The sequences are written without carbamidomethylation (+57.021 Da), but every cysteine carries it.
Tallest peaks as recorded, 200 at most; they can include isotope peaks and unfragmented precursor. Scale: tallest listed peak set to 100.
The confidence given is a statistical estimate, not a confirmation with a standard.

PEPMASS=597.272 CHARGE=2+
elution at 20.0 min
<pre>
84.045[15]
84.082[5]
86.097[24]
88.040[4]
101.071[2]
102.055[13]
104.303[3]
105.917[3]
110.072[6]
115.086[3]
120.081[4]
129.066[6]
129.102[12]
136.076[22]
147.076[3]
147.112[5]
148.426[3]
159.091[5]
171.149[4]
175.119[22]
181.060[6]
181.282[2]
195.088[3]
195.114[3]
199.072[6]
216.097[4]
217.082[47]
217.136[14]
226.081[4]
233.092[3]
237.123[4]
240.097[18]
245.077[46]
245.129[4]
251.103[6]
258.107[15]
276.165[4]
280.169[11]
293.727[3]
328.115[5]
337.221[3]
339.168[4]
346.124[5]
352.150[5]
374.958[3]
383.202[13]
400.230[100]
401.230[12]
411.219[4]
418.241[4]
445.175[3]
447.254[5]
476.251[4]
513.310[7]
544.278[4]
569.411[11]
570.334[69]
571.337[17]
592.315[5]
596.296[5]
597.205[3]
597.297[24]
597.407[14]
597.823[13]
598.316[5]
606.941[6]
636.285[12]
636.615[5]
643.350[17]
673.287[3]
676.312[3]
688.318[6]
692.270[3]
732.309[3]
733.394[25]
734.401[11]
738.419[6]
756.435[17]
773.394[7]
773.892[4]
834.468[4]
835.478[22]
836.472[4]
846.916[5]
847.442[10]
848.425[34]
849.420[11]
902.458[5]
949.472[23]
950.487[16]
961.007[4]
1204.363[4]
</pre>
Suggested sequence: DETN[Deamidated]YGIPQR
Estimated confidence: 99%
Monoisotopic mass: 1192.5360 Da
Intensity explained: 52%
Cleavages seen: 7 of 9
Protein match: Small ribosomal subunit protein RACK1 (RACK1, P63244)
Residues: 48-57
Observed mass: 1192.529 Da
Order not fixed by the main ion series: D1-E2, P8-Q9
Assigned peaks: immonium E-H2O at 84.05, immonium L/I at 86.10, a1 at 88.04, immonium Q at 101.07, immonium E at 102.06, immonium Y at 136.08, y1 at 175.12, a2 at 217.08, b2 at 245.08, b3-H2O at 328.12, b3 at 346.12, y3-NH3 at 383.20, y3 at 400.23, y3 isotope at 401.23, y4 at 513.31, y5 at 570.33, y5 isotope at 571.34, y6 at 733.39, y6 isotope at 734.40, y7 at 848.43, y8 at 949.47

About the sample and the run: The sample originates from Homo sapiens. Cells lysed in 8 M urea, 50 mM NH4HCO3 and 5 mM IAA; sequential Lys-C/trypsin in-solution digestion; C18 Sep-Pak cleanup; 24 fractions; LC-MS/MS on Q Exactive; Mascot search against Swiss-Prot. Recorded for this sample: run type: fraction series; strain: Hep3B; material: cells; health: hepatocellular carcinoma; method: Q Exactive, data-dependent LC-MS/MS; fraction: fraction 16. Note that fragmentation was by HCD.